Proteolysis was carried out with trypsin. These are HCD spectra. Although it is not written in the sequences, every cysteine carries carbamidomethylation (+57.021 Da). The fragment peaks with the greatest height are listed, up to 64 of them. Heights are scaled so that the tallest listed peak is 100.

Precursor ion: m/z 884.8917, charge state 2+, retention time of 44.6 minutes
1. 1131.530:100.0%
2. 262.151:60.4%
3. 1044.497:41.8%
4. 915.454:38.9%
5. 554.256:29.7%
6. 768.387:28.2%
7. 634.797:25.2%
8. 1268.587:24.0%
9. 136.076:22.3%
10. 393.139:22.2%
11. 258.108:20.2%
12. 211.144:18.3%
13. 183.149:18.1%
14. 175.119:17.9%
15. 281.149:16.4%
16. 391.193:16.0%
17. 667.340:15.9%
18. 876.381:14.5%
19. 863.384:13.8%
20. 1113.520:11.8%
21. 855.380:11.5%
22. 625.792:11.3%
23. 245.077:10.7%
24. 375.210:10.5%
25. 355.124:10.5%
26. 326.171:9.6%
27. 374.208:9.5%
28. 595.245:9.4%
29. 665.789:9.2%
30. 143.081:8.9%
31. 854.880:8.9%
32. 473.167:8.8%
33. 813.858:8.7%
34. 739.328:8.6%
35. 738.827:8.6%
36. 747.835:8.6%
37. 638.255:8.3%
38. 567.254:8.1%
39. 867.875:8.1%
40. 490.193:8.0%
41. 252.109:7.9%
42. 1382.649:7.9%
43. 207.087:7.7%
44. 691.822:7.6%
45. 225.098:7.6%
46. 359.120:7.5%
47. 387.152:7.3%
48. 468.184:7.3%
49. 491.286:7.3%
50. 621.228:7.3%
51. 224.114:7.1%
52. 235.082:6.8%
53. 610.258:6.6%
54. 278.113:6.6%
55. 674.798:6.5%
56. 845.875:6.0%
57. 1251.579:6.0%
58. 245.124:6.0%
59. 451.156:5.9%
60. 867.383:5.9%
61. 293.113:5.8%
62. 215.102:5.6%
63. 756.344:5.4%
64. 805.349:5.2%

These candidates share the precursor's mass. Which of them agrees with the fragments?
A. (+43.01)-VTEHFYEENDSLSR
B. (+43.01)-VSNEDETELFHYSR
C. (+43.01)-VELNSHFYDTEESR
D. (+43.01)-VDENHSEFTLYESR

Answer: D
b and y ions matched: 4 for A, 4 for B, 5 for C and 18 for D.

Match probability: 99%
Peak assignments: y1 +R = 175.119, y2 +S = 262.151, y3 +E = 391.193, y4 +Y = 554.256, y5 +L = 667.340, y6 +T = 768.387, y7 +F = 915.454, y8 +E = 1044.497, y9 +S = 1131.530, y10 +H = 1268.587, y10²⁺ = 634.797, y11²⁺ +N = 691.822, y12²⁺ +E = 756.344, y13²⁺ +D = 813.858, b1 +(+43.01)-V = 143.081, b2 +D = 258.108, b3 +E = 387.152, b5 +NH = 638.255, y2-NH3 = 245.124, y9-H2O = 1113.520, y10-H2O²⁺ = 625.792, y12-NH3²⁺ = 747.835, y13-NH3²⁺ = 805.349, b5-NH3 = 621.228, a5 = 610.258, p-NH3²⁺ = 876.381, int. HS-H2O = 207.087, int. NH-CO = 224.114, int. HS = 225.098, int. DE = 245.077, int. NH = 252.109, int. YE = 293.113, int. DEN = 359.120, int. ENHS = 468.184, immonium Y = 136.076